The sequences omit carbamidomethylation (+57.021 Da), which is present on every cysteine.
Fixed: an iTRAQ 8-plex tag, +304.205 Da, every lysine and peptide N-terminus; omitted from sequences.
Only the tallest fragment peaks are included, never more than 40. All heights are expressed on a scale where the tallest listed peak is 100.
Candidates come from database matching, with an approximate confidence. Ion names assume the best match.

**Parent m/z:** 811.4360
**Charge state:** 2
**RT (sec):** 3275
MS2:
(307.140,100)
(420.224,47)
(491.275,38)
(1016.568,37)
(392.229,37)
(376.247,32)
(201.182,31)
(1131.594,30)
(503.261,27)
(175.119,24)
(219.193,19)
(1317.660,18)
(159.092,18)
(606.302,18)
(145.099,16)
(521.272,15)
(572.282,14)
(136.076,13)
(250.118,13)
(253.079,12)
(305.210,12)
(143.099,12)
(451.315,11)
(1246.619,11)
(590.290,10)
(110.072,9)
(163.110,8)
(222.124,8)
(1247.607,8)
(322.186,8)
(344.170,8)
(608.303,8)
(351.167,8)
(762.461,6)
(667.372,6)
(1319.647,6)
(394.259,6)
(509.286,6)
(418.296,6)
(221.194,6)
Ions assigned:
mz,ion
175.119,y1
1016.568,y8
1131.594,y9
1246.619,y10
376.247,b1
491.275,b2
606.302,b3
344.170,y2-NH3
159.092,imm. W
305.210,tag ion
Top candidate: AN(+0.98)N(+0.98)ISGIWVWR (low)

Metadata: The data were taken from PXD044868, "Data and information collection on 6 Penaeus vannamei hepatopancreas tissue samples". The sample analysed here came from Penaeus vannamei. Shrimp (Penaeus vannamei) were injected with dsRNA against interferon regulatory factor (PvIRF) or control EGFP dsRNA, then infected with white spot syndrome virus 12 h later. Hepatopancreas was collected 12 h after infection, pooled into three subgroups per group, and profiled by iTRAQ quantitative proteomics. The sample: material: hepatopancreas; treatment: white spot syndrome virus infection; time: 12 h post infection. The protease here was trypsin. The instrument used was Q Exactive HF.